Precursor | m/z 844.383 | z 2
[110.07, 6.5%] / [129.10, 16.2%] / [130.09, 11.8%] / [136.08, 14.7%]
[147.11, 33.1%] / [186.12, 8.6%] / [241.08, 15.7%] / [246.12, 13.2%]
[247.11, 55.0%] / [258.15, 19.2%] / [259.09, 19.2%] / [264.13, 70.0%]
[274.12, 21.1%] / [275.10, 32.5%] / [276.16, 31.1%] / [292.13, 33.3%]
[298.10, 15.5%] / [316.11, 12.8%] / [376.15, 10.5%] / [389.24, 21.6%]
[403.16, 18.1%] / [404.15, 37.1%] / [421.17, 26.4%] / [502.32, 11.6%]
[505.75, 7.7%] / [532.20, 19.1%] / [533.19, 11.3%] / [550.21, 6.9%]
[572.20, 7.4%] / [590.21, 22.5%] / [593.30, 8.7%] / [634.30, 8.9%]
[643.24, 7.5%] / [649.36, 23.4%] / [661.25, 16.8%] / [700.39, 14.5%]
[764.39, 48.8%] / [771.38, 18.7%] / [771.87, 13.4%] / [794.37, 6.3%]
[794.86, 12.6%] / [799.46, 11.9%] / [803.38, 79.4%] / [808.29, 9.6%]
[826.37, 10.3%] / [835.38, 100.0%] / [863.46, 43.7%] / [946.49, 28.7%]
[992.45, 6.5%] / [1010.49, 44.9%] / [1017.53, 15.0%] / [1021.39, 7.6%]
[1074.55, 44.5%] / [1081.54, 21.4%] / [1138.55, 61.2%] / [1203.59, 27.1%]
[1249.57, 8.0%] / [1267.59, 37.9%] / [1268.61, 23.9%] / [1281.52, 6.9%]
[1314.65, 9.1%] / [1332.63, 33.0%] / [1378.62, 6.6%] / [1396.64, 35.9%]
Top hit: QYEEGAM[+15.9949]VDM[+15.9949]LLEK
Match probability: 0.99
Modified residues: oxidation on M7 and oxidation on M10
Chemical formula: C71H114N16O27S2
Intensity explained: 81%
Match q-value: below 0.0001
Stretches of unproven order: Q1-Y2
Interpreted peaks:
y1	147.11
y2	276.16
y3	389.24
y4	502.32
y5	649.36
y6	764.39
y7	863.46
y8	1010.49
y8++	505.75
y9	1081.54
y10	1138.55
y11	1267.59
y11++	634.30
y12	1396.64
b2	292.13
b3	421.17
b4	550.21
y1-H2O	129.10
y1-NH3	130.09
y2-H2O	258.15
y6-CH4SO	700.39
y7-CH4SO	799.46
y8-CH4SO	946.49
y9-CH4SO	1017.53
y10-CH4SO	1074.55
y11-CH4SO	1203.59
y11-H2O	1249.57
y12-CH4SO	1332.63
y12-H2O	1378.62
b2-H2O	274.12
b2-NH3	275.10
b3-H2O	403.16
b3-NH3	404.15
b4-H2O	532.20
b4-NH3	533.19
b5-NH3	590.21
b6-NH3	661.25
b7-NH3	808.29
b9-H2O	1021.39
b11-H2O	1281.52
a2	264.13
precursor-H2O++	835.38
int. EE-H2O	241.08
int. EE	259.09
int. EEG-H2O	298.10
int. EEG	316.11
int. DM[+15.9949]L	376.15
immonium Y	136.08

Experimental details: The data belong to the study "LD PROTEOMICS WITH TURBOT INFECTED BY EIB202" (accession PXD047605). Organism(s): Scophthalmus maximus. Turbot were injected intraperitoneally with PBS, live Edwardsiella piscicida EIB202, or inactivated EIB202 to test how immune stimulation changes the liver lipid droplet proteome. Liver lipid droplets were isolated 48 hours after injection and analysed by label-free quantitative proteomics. Experimental condition: material: liver lipid droplets; time: 48 hours post-injection; treatment: PBS injection (control). The peptides come from proteins digested with trypsin. The measurements used Q Exactive HF as the mass spectrometer and HCD for fragmentation.